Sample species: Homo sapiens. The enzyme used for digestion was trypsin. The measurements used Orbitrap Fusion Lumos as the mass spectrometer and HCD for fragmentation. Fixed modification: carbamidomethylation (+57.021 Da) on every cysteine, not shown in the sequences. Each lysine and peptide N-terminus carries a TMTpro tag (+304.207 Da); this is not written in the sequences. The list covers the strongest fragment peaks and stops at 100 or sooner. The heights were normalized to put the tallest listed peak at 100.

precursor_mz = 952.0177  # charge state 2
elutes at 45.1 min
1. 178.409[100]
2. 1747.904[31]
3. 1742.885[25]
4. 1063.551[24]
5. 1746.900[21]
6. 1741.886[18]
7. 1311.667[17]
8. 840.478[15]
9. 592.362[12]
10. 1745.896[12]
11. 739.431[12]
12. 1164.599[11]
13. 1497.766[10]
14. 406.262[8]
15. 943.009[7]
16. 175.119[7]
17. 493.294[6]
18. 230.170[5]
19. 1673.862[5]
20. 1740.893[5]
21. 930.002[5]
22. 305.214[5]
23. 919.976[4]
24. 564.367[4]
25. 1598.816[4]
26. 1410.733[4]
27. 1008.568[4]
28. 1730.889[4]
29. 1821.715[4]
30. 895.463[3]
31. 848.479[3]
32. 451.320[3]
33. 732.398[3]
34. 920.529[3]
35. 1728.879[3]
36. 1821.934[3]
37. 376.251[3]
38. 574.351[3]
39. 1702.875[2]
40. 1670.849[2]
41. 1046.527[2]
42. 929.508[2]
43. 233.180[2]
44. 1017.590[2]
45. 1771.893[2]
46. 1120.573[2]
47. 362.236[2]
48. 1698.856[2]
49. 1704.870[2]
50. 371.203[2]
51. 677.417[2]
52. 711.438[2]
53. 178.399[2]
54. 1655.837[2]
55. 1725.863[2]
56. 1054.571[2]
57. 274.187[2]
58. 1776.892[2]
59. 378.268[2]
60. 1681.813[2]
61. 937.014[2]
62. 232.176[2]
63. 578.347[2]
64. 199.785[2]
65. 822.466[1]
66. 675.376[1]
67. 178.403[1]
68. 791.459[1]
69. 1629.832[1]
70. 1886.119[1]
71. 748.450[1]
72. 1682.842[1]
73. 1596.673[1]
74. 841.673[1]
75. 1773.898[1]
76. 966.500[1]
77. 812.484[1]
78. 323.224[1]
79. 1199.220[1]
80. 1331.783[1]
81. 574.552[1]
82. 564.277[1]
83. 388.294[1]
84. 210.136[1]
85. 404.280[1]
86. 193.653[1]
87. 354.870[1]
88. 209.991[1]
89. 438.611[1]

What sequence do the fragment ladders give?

For precursor m/z 952.0177 and charge 2+: neutral mass 1902.021 Da.

Starting from water plus a proton (19.018), the y series reads from the C-terminus:
y1 175.119: +156.101 = R
y2 274.187: +99.068 = V
y 675.376: +401.189 = a stretch that the mass alone does not identify
y 732.398: +57.022 = G
y 895.463: +163.065 = Y
y 966.500: +71.037 = A
y 1063.551: +97.051 = P
y 1164.599: +101.048 = T
y 1311.667: +147.068 = F
y 1410.733: +99.066 = V
y 1497.766: +87.033 = S
Last y ion to MH+: 405.26 = T with the terminal +304.21

b ladder from the N-terminus, baseline proton = 1.007:
b1 406.262: +405.255 = T with the terminal +304.21
b2 493.294: +87.032 = S
b3 592.362: +99.068 = V
b4 739.431: +147.069 = F
b5 840.478: +101.047 = T
b7 1008.568: +168.090 = possibly A + P
b 1629.832: +621.264 = a stretch that the mass alone does not identify
(MH+ - H2O) less the final b ion: 255.19 = possibly R + V

The steps fix TSVFTPAYG<gap 401.189>VR, where a mass stands for residues that they leave open.

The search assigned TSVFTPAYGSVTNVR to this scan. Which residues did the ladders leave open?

- SVTN: calculated 401.191, observed 401.189
Its calculated mass is 1902.017 Da, and the precursor gives 1902.021.

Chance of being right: 99%
Fragment matches: 1063.551 [y10]; 1311.667 [y12]; 840.478 [b5]; 592.362 [b3]; 739.431 [b4]; 1164.599 [y11]; 1497.766 [y14]; 406.262 [b1]; 943.009 [precursor-18(2+)]; 175.119 [y1]; 493.294 [b2]; 305.214 [tag ion]; 564.367 [a3]; 1410.733 [y13]; 1008.568 [b7]; 895.463 [y8]; 732.398 [y7]; 574.351 [b3-18]; 1046.527 [y10-17]; 371.203 [y3-17]; 711.438 [a4]; 274.187 [y2]; 378.268 [a1]; 822.466 [b5-18]; 675.376 [y6]; 1629.832 [b13]; 966.500 [y9]; 812.484 [a5]